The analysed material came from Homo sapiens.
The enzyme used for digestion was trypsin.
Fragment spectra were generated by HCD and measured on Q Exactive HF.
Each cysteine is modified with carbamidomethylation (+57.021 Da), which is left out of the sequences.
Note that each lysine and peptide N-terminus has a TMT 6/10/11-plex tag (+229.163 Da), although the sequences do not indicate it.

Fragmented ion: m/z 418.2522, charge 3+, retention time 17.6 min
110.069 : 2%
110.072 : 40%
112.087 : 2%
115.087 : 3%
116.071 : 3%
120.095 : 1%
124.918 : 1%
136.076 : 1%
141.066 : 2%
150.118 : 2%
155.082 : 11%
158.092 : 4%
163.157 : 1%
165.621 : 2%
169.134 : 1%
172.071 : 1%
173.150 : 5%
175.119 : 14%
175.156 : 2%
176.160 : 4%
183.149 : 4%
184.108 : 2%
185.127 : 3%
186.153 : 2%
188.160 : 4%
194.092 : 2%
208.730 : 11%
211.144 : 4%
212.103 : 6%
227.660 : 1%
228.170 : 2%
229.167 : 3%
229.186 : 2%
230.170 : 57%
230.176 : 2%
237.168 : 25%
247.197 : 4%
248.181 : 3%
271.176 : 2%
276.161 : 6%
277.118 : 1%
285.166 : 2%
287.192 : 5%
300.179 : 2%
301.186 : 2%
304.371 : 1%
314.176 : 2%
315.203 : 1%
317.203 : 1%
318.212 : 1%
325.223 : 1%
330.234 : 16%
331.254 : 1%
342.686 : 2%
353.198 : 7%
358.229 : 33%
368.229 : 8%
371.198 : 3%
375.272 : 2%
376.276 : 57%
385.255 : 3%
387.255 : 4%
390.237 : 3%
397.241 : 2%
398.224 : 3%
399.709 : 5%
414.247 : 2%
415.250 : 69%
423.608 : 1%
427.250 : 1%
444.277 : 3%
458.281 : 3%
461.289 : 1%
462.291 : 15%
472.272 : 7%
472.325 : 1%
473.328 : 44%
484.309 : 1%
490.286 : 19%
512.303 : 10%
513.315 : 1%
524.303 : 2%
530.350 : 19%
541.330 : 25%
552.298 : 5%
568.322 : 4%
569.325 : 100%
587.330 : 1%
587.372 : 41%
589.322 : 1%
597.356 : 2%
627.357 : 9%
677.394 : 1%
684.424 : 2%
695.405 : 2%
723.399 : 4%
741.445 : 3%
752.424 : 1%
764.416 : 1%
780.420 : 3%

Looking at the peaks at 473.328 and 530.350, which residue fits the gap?
Gap of 57.022 observed, consistent with residue mass 57.021 for glycine (G).

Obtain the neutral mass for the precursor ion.
Neutral mass: 1251.735 Da; formula: (m/z − 1.00728) × 3.

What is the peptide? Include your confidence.
1) QGPGPGGPK, probability 0.99

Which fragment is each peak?
155.082: int. GP, 212.103: int. GPG, 230.170: tag ion, 237.168: y2++, 330.234: a1, 358.229: b1, 376.276: y1, 387.255: a2, 397.241: b2-H2O, 398.224: b2-NH3, 415.250: b2, 473.328: y2, 484.309: a3, 512.303: b3, 530.350: y3, 541.330: a4, 552.298: b4-NH3, 569.325: b4, 587.372: y4, 684.424: y5, 695.405: a6, 723.399: b6, 741.445: y6, 752.424: a7, 780.420: b7

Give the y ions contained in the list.
y1, y2, y3, y4, y5 and y6.

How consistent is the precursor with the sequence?
The theoretical value, m/z 418.2520, yields a relative error of +0.5 ppm.

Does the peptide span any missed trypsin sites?
None present.